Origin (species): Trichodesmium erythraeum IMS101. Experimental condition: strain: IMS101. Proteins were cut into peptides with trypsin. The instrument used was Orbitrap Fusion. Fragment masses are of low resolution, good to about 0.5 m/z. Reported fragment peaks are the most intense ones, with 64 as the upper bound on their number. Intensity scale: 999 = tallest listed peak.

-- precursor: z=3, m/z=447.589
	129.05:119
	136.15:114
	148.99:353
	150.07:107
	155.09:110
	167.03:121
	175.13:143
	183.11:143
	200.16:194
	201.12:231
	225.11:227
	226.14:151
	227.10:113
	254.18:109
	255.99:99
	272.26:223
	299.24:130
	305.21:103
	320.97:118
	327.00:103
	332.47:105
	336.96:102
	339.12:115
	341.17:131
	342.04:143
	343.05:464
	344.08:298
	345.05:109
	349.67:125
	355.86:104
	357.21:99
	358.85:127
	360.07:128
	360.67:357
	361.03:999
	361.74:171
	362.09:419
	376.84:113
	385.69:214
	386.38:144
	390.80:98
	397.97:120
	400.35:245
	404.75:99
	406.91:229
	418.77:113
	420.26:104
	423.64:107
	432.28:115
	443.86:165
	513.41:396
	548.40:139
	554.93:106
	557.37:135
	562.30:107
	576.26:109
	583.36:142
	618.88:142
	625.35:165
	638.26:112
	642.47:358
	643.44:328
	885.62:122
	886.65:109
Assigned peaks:
175.13,y(1)
200.16,a(2)
254.18,y(2)-18
272.26,y(2)
357.21,b(3)
400.35,y(3)
513.41,y(4)
557.37,y(9)^2
642.47,y(5)
885.62,y(7)
Match: NLEVDKEIKPR, confident
Elemental formula: C58H101N17O19
Theoretical neutral mass: 1339.7460 Da
Intensity explained: 18%
Protein: Phycobiliprotein ApcE (Tery_2209, Q112Y6)
Observed mass: 1339.745 Da
Order not shown by the fragments: N1-L2, D5-K6